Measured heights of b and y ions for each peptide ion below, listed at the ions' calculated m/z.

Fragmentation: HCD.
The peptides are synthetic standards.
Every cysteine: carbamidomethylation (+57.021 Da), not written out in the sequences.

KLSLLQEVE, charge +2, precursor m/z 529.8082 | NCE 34
    148.060 / 100% [y1]
    242.186 / 7% [b2]
    247.129 / 30% [y2]
    278.197 / 3% [b5++]
    329.218 / 4% [b3]
    342.226 / 10% [b6++]
    376.171 / 2% [y3]
    406.747 / 6% [b7++]
    442.302 / 12% [b4]
    504.230 / 2% [y4]
    555.386 / 24% [b5]
    617.314 / 1% [y5]
    683.445 / 19% [b6]
    730.398 / 2% [y6]
    812.488 / 47% [b7]
    911.556 / 10% [b8]

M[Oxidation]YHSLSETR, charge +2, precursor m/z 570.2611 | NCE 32
    175.119 / 10% [y1]
    276.167 / 51% [y2]
    311.106 / 9% [b2]
    405.209 / 3% [y3]
    415.212 / 100% [y7++]
    448.165 / 22% [b3]
    492.241 / 19% [y4]
    496.743 / 10% [y8++]
    535.197 / 6% [b4]
    605.325 / 26% [y5]
    648.281 / 4% [b5]
    692.357 / 98% [y6]
    735.313 / 2% [b6]
    829.416 / 60% [y7]
    864.356 / 7% [b7]
    992.480 / 8% [y8]

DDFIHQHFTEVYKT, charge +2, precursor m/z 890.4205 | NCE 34
    231.061 / 27% [b2]
    248.160 / 100% [y2]
    378.130 / 65% [b3]
    411.224 / 25% [y3]
    447.199 / 14% [b7++]
    491.214 / 9% [b4]
    510.292 / 5% [y4]
    520.733 / 21% [b8++]
    571.257 / 26% [b9++]
    628.273 / 37% [b5]
    635.778 / 77% [b10++]
    639.335 / 4% [y5]
    645.317 / 22% [y10++]
    685.312 / 16% [b11++]
    740.383 / 5% [y6]
    756.331 / 39% [b6]
    775.394 / 3% [y12++]
    830.891 / 1% [b13++]
    887.451 / 5% [y7]
    893.390 / 27% [b7]
    1024.510 / 8% [y8]
    1040.458 / 14% [b8]
    1141.506 / 4% [b9]
    1152.568 / 3% [y9]
    1270.549 / 9% [b10]
    1289.627 / 1% [y10]

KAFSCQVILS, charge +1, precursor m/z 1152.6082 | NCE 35
    200.139 / 9% [b2]
    219.134 / 2% [y2]
    347.208 / 23% [b3]
    434.240 / 14% [b4]
    594.270 / 37% [b5]
    722.329 / 52% [b6]
    821.397 / 100% [b7]
    934.482 / 65% [b8]
    1047.566 / 23% [b9]